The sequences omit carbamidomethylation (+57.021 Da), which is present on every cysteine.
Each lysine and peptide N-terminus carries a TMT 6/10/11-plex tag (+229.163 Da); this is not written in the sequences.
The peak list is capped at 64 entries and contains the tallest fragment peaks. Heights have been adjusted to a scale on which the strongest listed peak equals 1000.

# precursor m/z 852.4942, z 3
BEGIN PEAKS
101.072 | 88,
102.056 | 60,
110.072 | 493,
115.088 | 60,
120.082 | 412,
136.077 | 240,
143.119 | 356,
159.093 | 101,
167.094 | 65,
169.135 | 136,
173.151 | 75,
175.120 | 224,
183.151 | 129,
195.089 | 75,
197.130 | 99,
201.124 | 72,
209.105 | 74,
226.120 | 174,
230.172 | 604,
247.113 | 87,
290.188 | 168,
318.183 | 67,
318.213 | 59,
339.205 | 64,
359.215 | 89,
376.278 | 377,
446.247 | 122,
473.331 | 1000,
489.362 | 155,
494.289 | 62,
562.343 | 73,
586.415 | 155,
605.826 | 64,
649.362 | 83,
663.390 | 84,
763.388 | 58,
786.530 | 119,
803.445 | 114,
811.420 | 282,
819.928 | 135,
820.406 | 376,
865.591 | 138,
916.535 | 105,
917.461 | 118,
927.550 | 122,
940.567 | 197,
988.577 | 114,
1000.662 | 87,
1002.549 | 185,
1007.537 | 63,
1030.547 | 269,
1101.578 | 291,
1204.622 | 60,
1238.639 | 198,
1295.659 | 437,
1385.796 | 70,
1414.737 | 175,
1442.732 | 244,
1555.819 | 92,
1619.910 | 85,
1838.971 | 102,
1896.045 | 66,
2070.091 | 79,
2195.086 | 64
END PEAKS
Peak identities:
376.278,y1
473.331,y2
586.415,y3
786.530,y5
1000.662,y7
359.215,b1
446.247,b2
763.388,b5
820.406,b6
917.461,b7
1030.547,b8
1101.578,b9
1238.639,b10
1295.659,b11
1442.732,b12
1555.819,b13
819.928,b14-H2O^2+
1838.971,b16-H2O
1002.549,a8
1414.737,a12
167.094,int(HG-CO)
195.089,int(HG)
201.124,int(LS)
209.105,int(AH)
318.183,int(GFL)
339.205,int(GPIA)
102.056,imm E
110.072,imm H
120.082,imm F
136.077,imm Y
230.172,cleaved tag
Proposed peptides:
1. ESPYGGPIAHGFLTLSLLPK	0.99
Chemical formula: C115[13C]8H193N25[15N]2O31
Share of listed intensity explained: 64%
Bond coverage: 15 of 19
Taxon: Cupriavidus necator

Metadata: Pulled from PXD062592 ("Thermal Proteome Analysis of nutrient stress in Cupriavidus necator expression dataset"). In terms of species, the sample is from Cupriavidus necator H16. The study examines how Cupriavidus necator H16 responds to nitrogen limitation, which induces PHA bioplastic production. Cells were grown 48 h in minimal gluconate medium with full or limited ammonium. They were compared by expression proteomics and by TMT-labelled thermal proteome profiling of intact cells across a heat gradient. The sample: strain: H16; material: cells. Digestion protease: trypsin. The mass spectrometer was Q Exactive. Charge deconvolution was applied to those fragments whose charge was readable.